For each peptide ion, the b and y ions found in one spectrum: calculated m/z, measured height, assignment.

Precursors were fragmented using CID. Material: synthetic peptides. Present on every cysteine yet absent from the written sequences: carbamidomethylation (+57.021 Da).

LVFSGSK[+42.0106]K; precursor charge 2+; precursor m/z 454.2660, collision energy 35
147.113 1 y1
213.160 28 b2
348.190 16 y6^2
360.228 6 b3
397.724 1 y7^2
404.250 2 y3
447.260 4 b4
461.272 8 y4
504.282 1 b5
548.304 15 y5
695.372 100 y6
761.419 1 b7
794.441 2 y7

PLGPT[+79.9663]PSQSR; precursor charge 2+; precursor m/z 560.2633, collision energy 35
211.144 4 b2
262.151 1 y2
268.166 5 b3
378.158 2 y6^2
390.210 1 y3
426.684 2 y7^2
455.195 15 y8^2
511.737 100 y9^2
546.232 8 b5
574.294 46 y5
643.285 1 b6
755.308 2 y6
852.361 4 y7
909.383 10 y8

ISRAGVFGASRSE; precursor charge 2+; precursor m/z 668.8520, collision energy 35
201.123 3 b2
235.092 5 y2
292.679 1 b6^2
303.646 1 y6^2
357.224 20 b3
366.214 2 b7^2
391.194 6 y3
426.714 3 y8^2
428.262 7 b4
430.243 1 b9^2
455.225 2 y9^2
478.226 11 y4
485.283 5 b5
549.263 13 y5
551.809 100 b11^2
568.794 24 y11^2
584.352 24 b6
595.325 74 b12^2
606.284 41 y6
612.310 14 y12^2
731.420 25 b7
753.353 70 y7
788.441 19 b8
852.421 15 y8
859.478 34 b9
909.442 42 y9
946.510 17 b10
980.480 75 y10
1189.644 6 b12

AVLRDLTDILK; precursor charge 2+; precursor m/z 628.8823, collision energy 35
260.197 12 y2
373.281 27 y3
440.298 4 b4
442.745 6 b8^2
488.308 3 y4
499.287 3 b9^2
543.830 3 y9^2
555.325 11 b5
589.356 3 y5
668.409 4 b6
702.440 9 y6
769.457 5 b7
817.467 6 y7
884.484 100 b8
997.568 58 b9
1086.652 1 y9
1110.652 57 b10